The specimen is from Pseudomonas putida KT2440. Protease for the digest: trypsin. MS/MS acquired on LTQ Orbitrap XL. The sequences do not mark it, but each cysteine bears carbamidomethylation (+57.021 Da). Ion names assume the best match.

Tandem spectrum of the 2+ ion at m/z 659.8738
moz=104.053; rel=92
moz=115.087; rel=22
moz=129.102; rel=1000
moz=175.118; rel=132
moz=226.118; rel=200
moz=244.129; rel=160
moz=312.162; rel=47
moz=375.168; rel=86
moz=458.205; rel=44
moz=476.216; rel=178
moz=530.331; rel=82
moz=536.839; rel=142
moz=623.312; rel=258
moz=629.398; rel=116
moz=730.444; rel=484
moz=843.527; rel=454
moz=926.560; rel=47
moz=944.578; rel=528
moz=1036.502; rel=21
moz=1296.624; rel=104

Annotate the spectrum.
m/z 175.118: y1
m/z 530.331: y4
m/z 629.398: y5
m/z 730.444: y6
m/z 843.527: y7
m/z 944.578: y8
m/z 536.839: y9++
m/z 375.168: b3
m/z 476.216: b4
m/z 926.560: y8-H2O
m/z 458.205: b4-H2O
m/z 244.129: DK internal
m/z 104.053: M immonium

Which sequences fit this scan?
MDKTITVLIER
Confidence in the match: confident

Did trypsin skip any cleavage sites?
Yes; the enzyme missed 1, after K3.

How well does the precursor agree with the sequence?
The error is +0.3 ppm, given a calculated m/z of 659.8736.